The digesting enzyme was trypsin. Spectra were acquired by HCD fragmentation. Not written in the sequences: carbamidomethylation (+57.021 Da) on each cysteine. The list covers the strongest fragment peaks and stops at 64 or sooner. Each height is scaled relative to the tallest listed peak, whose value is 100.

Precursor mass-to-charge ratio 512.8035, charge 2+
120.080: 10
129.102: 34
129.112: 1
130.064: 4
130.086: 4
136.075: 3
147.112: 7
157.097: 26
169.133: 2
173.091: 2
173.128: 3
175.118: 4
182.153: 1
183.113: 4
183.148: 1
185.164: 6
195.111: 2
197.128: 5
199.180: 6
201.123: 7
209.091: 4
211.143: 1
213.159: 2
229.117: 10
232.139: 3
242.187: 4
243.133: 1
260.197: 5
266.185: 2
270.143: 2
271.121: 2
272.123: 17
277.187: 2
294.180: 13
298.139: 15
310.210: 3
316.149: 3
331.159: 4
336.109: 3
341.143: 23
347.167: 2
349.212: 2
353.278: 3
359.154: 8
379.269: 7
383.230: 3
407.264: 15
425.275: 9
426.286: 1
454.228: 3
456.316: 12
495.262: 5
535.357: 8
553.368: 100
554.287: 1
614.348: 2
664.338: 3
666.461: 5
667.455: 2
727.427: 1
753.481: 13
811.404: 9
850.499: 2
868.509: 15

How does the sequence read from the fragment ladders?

Precursor record: m/z 512.8035 | charge 2+ | neutral mass 1023.592 Da.

y ladder from the C-terminus, baseline water + proton = 19.018:
y1 147.112: +128.094 = K
y2 260.197: +113.085 = L/I
y4 456.316: +196.119 = a gap that fits P + V (order open)
y5 553.368: +97.052 = P
y7 753.481: +200.113 = a gap that fits L/I + S, or T + V (order open)
y8 868.509: +115.028 = D
From the last y ion to the intact peptide (MH+): 156.09 = a gap that fits R, or G + V (order open)

The b-ion series, read from the N-terminus, with a start of 1.007 (one proton):
b? 157.097: +156.090 = a gap that fits R, or G + V (order open)
b? 272.123: +115.026 = D
b? 359.154: +87.031 = S

From b 359.154, y 553.368 and the neutral mass: 113.08 = L/I

From these steps alone: {156.090}DSLP{196.119}LK. I and L are not distinguished.

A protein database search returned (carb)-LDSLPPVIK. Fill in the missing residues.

- (carb)-L: calculated 156.090, observed 156.090
- PV: calculated 196.121, observed 196.119
Whole peptide: calculated 1023.596 Da, measured 1023.592.

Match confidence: very high, 99%
Fragment assignments: {"y(1)": 147.112, "y(2)": 260.197, "y(4)": 456.316, "y(5)": 553.368, "y(5)²⁺": 277.187, "y(7)": 753.481, "y(8)": 868.509, "b(1)": 157.097, "b(2)": 272.123, "b(3)": 359.154, "y(1)-NH3": 130.086, "y(2)-H2O": 242.187, "y(8)-H2O": 850.499, "b(3)-H2O": 341.143, "b(4)-H2O": 454.228, "a(1)": 129.102, "a(3)": 331.159, "internal PV-CO": 169.133, "internal SL-CO": 173.128, "internal SL-H2O": 183.113, "internal LP-CO": 183.148, "internal VI-CO": 185.164, "internal PP": 195.111, "internal PV": 197.128, "internal SL": 201.123, "internal LP": 211.143, "internal VI": 213.159, "internal PPV": 294.180, "internal DSL-H2O": 298.139, "internal PVI": 310.210, "internal DSL": 316.149, "internal LPPV": 407.264}